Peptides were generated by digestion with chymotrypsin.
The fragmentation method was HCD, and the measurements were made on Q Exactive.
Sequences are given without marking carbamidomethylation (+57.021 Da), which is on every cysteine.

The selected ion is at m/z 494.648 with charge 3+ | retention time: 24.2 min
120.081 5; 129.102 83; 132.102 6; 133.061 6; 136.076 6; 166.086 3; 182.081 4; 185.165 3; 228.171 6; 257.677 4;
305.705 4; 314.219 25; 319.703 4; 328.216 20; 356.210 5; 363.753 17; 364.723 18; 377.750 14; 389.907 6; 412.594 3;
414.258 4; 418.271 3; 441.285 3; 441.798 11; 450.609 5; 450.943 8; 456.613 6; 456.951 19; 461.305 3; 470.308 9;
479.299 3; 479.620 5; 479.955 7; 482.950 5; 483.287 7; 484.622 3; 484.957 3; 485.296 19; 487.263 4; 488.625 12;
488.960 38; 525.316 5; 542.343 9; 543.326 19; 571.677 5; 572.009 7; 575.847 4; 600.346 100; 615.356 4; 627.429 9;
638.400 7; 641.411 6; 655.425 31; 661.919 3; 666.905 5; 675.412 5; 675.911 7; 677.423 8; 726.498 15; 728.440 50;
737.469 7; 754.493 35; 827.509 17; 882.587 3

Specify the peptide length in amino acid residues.
14 amino acid residues.

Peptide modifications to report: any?
Negative.

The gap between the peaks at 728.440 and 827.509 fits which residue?
Gap of 99.069 observed, consistent with residue mass 99.068 for valine (V).

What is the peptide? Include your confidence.
KGRTVIVKGPRGTL (prob. 0.99)

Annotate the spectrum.
132.102 (y1); 228.171 (internal-VK); 319.703 (b6-NH3++); 328.216 (b6++); 356.210 (y7-NH3++); 364.723 (y7++); 377.750 (b7++); 414.258 (y8++); 441.798 (b8++); 461.305 (b9-H2O++); 470.308 (b9++); 525.316 (b5-NH3); 542.343 (b5); 543.326 (y5); 600.346 (y6); 627.429 (a6); 638.400 (b6-NH3); 655.425 (b6); 677.423 (y13++); 726.498 (a7); 728.440 (y7); 737.469 (b7-NH3); 754.493 (b7); 827.509 (y8); 882.587 (b8)